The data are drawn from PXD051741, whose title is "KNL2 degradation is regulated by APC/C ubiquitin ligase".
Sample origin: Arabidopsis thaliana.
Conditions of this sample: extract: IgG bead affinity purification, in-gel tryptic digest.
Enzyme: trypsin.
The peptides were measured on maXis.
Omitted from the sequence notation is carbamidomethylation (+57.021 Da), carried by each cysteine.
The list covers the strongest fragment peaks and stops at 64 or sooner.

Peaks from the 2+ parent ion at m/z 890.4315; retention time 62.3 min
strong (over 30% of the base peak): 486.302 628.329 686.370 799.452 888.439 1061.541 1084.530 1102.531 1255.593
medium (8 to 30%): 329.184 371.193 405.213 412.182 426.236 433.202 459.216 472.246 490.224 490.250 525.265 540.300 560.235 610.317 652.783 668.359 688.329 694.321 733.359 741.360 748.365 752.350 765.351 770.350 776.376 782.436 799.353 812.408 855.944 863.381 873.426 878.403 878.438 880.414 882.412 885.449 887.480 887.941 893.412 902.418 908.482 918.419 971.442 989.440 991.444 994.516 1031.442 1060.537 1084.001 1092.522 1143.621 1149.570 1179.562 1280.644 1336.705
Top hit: IDGPAAYDVLANFEER (highly likely)
PTMs: none
Elemental formula: C79H118N20O27
Calculated monoisotopic mass: 1778.8475 Da
Intensity explained: 17%
Annotated peaks: 1255.593 is y10, 765.351 is y6, 1092.522 is y9, 878.438 is y7, 776.376 is y14 2+, 688.329 is b7, 902.418 is b9, 525.265 is b6, 694.321 is y5, 433.202 is y3